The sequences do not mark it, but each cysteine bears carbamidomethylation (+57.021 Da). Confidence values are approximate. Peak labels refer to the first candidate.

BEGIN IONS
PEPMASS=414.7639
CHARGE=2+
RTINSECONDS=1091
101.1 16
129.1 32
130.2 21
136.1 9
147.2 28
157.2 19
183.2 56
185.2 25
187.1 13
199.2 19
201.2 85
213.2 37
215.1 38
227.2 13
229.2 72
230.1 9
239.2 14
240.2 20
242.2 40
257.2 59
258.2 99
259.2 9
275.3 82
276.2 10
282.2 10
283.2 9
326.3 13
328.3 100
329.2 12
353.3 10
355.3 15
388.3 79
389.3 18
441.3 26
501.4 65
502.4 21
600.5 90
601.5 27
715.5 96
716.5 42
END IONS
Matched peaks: y1 +K (147.2); y2 +Q (275.3); y3 +I (388.3); y4 +L (501.4); y5 +V (600.5); y6 +D (715.5); b2 +LD (229.2); b3 +V (328.3); b4 +L (441.3); y1-H2O (129.1); y2-H2O (257.2); a2 (201.2); y3 M+1 (389.3); y4 M+1 (502.4); y5 M+1 (601.5); y6 M+1 (716.5)
Putative peptide: LDVLIQK [very high, 99%]
Chemical formula: C38H69N9O11
Matched intensity: 63%
Bonds covered: 6 of 6
Source protein: Aminotransferase (Nmar_0546, A9A229)
Protein positions: 369-375
Taxon: Nitrosopumilus maritimus
Neutral mass: 827.513 Da

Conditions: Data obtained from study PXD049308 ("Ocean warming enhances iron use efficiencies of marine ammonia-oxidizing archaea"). This sample is of Nitrosopumilus maritimus SCM1 origin. Conditions of this sample: strain: SCM1; material: whole cells; medium: trace metal clean medium with 1 mM ammonia. The digest was prepared with trypsin. Mass spectrometer: Orbitrap Fusion. Fragments were measured at unit resolution, so match them within 0.5 m/z.